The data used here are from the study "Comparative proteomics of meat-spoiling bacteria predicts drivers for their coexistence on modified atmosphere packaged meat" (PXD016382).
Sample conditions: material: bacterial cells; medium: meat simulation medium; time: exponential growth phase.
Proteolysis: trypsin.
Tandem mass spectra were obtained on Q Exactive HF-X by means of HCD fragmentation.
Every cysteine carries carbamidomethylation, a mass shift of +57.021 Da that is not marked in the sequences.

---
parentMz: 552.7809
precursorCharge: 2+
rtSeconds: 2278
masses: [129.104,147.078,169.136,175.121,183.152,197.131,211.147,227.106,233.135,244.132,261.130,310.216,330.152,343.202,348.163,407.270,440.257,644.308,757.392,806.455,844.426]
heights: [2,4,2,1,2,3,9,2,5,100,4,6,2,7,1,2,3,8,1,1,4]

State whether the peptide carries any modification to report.
Yes. Mods: oxidation on M1.

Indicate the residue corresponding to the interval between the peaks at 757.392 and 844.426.
That is a gap of 87.034, so it matches serine (S) (residue mass 87.032).

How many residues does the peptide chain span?
9 residues.

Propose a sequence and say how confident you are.
M(+15.99)LSIPEENR
Assignment confidence: confident, 99%
Could also be: none close

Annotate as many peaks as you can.
175.121 (y1) | 197.131 (b2-CH4SO) | 233.135 (a2) | 261.130 (b2) | 330.152 (b3-H2O) | 348.163 (b3) | 644.308 (y5) | 757.392 (y6) | 844.426 (y7)

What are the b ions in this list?
b2 and b3.

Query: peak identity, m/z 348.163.
m/z 348.163 is b3: the first 3 residues (MLS), charge 1+.